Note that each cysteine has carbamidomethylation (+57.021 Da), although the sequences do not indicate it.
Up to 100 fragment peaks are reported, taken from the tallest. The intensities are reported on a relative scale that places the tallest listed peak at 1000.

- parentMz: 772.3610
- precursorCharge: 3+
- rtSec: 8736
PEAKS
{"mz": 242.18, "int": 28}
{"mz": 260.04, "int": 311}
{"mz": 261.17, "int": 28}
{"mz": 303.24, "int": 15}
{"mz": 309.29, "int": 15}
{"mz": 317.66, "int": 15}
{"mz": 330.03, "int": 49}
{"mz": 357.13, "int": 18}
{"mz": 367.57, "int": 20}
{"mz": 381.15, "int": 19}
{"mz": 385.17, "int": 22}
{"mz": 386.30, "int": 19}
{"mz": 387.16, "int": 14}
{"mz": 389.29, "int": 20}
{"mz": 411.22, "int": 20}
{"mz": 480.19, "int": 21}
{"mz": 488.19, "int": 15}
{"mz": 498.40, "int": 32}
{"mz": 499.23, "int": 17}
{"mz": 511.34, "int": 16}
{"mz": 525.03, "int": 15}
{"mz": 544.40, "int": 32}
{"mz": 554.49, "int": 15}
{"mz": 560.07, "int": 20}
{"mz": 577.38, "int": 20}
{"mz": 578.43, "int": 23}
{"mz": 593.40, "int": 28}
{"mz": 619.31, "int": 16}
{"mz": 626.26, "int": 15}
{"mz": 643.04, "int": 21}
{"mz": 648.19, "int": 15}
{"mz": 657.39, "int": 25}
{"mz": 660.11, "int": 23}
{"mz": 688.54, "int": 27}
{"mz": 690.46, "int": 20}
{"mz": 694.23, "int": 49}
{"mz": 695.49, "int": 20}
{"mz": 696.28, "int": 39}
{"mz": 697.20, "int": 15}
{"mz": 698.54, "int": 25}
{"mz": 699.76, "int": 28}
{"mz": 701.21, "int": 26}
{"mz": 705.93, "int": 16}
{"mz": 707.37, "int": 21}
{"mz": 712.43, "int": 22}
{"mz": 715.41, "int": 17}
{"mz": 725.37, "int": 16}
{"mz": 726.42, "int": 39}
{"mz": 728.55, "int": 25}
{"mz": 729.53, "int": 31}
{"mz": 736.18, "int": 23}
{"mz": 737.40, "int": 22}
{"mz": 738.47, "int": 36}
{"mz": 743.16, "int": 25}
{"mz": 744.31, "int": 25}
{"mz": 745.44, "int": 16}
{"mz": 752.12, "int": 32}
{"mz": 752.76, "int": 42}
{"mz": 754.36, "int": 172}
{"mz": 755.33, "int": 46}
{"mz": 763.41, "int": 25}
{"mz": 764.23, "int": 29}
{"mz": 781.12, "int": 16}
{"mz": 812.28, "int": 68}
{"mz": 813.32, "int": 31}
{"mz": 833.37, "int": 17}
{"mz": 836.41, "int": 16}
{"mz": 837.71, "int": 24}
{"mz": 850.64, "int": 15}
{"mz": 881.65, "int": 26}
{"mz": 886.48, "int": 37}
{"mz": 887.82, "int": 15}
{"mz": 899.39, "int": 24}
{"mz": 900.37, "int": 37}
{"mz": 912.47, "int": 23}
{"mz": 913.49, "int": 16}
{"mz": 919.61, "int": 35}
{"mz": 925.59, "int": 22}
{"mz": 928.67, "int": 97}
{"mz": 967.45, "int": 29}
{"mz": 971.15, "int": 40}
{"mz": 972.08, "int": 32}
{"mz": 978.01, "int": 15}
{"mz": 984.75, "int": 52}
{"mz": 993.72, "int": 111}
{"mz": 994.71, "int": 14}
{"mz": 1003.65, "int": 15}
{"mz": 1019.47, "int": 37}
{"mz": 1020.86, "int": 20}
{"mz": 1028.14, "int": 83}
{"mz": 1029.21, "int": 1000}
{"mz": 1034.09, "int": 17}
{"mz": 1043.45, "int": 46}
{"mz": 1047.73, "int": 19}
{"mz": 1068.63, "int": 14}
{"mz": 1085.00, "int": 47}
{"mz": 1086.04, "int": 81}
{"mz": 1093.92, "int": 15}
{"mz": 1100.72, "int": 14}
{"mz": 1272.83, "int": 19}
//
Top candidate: DDVMGESLYNPMLPGIVADLK with a calcium ion in place of two protons (+37.947 Da) (unlocalised)
Confidence: toss-up
Measured neutral mass: 2314.061 Da
Annotated peaks:
260.04	y2
330.03	b3
812.28	y8
813.32	y8 isotope
899.39	y16++
925.59	y9
993.72	y18++
1028.14	b19++
1085.00	b20++

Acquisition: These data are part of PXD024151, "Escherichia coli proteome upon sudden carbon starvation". organism=Escherichia coli. Experimental condition: material: cells. The proteins had been digested by trypsin. The instrument in this experiment was LTQ Orbitrap Elite; ions were fragmented by CID. Low-resolution MS/MS; allow 0.5 m/z on fragment masses.